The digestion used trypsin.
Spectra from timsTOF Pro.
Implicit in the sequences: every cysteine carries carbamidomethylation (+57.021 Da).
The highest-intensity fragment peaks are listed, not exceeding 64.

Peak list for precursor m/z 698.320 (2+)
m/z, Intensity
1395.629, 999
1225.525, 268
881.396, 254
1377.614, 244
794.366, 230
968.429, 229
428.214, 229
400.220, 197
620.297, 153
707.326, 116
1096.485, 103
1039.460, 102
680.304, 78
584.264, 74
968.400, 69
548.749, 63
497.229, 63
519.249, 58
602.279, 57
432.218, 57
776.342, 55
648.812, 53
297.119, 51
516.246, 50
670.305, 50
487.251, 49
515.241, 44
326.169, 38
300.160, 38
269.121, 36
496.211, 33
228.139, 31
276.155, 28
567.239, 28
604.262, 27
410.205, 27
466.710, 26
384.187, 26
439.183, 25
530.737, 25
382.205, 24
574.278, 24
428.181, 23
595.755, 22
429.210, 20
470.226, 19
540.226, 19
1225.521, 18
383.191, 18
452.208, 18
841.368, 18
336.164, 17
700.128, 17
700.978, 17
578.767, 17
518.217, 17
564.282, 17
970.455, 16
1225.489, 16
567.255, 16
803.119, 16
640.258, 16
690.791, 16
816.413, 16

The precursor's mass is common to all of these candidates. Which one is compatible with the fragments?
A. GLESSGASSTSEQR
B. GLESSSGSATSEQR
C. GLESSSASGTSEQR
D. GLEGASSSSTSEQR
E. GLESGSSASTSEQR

Pick D, GLEGASSSSTSEQR.

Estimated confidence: 99%
Fragment matches: {"b3+": 300.160, "a5+": 400.220, "b5-H2O+": 410.205, "b5+": 428.214, "y3+": 432.218, "a6+": 487.251, "b6-H2O+": 497.229, "b6+": 515.241, "y4+": 519.249, "y11-NH3++": 540.226, "y11++": 548.749, "a7+": 574.278, "b7-H2O+": 584.264, "b7+": 602.279, "y12-H2O++": 604.262, "y5+": 620.297, "y6+": 707.326, "b9+": 776.342, "y7+": 794.366, "y8+": 881.396, "y9+": 968.429, "y10+": 1039.460, "y11+": 1096.485, "y12+": 1225.525, "prec+": 1395.629}